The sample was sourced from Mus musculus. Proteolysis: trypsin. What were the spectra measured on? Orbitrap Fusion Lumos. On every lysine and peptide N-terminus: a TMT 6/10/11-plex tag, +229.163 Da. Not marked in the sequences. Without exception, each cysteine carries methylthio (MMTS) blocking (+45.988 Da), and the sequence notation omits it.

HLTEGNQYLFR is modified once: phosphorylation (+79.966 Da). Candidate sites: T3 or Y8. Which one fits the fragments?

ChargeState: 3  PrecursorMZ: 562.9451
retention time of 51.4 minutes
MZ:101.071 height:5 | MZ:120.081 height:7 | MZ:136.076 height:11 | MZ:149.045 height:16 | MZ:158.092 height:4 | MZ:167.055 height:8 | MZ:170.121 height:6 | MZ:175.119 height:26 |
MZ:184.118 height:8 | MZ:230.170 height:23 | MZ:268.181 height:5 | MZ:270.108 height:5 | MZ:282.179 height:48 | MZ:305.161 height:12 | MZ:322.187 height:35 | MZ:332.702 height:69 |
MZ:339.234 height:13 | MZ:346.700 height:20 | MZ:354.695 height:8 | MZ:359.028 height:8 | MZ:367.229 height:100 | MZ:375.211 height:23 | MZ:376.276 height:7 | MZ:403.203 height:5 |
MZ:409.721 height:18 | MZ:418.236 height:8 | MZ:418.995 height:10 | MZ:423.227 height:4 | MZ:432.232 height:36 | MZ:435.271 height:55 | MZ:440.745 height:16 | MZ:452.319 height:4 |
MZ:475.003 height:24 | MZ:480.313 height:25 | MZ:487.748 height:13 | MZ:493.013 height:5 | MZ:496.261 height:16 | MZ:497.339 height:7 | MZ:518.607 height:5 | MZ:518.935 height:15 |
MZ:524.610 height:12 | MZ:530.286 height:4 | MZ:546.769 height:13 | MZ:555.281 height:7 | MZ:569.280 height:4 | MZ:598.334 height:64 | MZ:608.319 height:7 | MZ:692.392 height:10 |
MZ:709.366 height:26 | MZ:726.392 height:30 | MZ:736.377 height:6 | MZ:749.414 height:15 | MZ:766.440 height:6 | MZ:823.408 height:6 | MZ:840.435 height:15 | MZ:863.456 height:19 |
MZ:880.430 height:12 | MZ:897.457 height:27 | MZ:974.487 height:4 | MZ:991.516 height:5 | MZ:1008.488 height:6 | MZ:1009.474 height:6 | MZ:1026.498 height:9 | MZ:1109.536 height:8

Localized to T3: HLT[Phospho]EGNQYLFR. y4 at 598.334, y5 at 726.392 and y7 at 897.457 can be matched with the modification on T3, but not with it on Y8.

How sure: 0.99
Assigned peaks:
367.229: b1
598.334: y4
435.271: y3
282.179: b3-98^2+
432.232: b6-98^2+
322.187: y2
726.392: y5
897.457: y7
175.119: y1
709.366: y5-17
480.313: b2
375.211: b5-98^2+
230.170: cleaved tag
346.700: b4-98^2+
863.456: b6-98
496.261: b7-98^2+
840.435: y6
749.414: b5-98
339.234: a1
305.161: y2-17
880.430: y7-17
136.076: imm Y
692.392: b4-98
1026.498: y8
184.118: b1^2+
1109.536: y9-98
120.081: imm F
823.408: y6-17
1009.474: y8-17
1008.488: y8-18
101.071: imm Q
991.516: b7-98
158.092: y1-17
452.319: a2
530.286: parent-98^3+